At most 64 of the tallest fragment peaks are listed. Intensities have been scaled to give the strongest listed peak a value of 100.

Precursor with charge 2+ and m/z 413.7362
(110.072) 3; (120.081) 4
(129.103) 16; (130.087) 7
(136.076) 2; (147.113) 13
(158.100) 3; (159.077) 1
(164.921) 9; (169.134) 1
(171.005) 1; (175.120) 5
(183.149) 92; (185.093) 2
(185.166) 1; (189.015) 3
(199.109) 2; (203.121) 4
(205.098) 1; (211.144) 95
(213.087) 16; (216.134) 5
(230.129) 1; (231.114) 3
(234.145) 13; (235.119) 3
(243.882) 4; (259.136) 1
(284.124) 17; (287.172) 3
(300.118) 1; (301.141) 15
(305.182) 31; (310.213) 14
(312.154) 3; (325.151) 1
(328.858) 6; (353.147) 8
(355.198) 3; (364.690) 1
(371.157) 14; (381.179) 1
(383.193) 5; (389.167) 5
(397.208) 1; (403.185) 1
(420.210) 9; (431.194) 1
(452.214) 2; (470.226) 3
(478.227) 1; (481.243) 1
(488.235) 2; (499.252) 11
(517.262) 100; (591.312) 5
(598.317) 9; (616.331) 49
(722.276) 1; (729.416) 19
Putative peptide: PLVPDASK
Estimated confidence: 99%
PTMs: none | Elemental formula: C37H63N9O12 | Precursor error: -2.1 ppm | Bonds covered: 7 of 7 | Source protein: PDZ and LIM domain protein 7 (PDLIM7, Q9NR12) | Location: 138-145 | Protein's organism: Homo sapiens | Observed mass: 825.458 Da | Order not shown by the fragments: none
Annotation:
(110.072) 3 (?); (120.081) 4 (?)
(129.103) 16 (y1-H2O); (130.087) 7 (y1-NH3)
(136.076) 2 (?); (147.113) 13 (y1)
(158.100) 3 (?); (159.077) 1 (internal-AS)
(164.921) 9 (?); (169.134) 1 (?)
(171.005) 1 (?); (175.120) 5 (?)
(183.149) 92 (a2); (185.093) 2 (internal-PD-CO)
(185.166) 1 (?); (189.015) 3 (?)
(199.109) 2 (?); (203.121) 4 (?)
(205.098) 1 (?); (211.144) 95 (b2)
(213.087) 16 (internal-PD); (216.134) 5 (y2-H2O)
(230.129) 1 (?); (231.114) 3 (?)
(234.145) 13 (y2); (235.119) 3 (?)
(243.882) 4 (?); (259.136) 1 (y5++)
(284.124) 17 (internal-PDA); (287.172) 3 (y3-H2O)
(300.118) 1 (?); (301.141) 15 (?)
(305.182) 31 (y3); (310.213) 14 (b3)
(312.154) 3 (internal-VPD); (325.151) 1 (?)
(328.858) 6 (?); (353.147) 8 (?)
(355.198) 3 (?); (364.690) 1 (?)
(371.157) 14 (internal-PDAS); (381.179) 1 (?)
(383.193) 5 (internal-VPDA); (389.167) 5 (?)
(397.208) 1 (?); (403.185) 1 (y4-NH3)
(420.210) 9 (y4); (431.194) 1 (?)
(452.214) 2 (?); (470.226) 3 (?)
(478.227) 1 (?); (481.243) 1 (?)
(488.235) 2 (?); (499.252) 11 (y5-H2O)
(517.262) 100 (y5); (591.312) 5 (?)
(598.317) 9 (y6-H2O); (616.331) 49 (y6)
(722.276) 1 (?); (729.416) 19 (y7)

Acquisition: This one is from Homo sapiens. Protease for the digest: trypsin. Spectra were acquired by HCD fragmentation.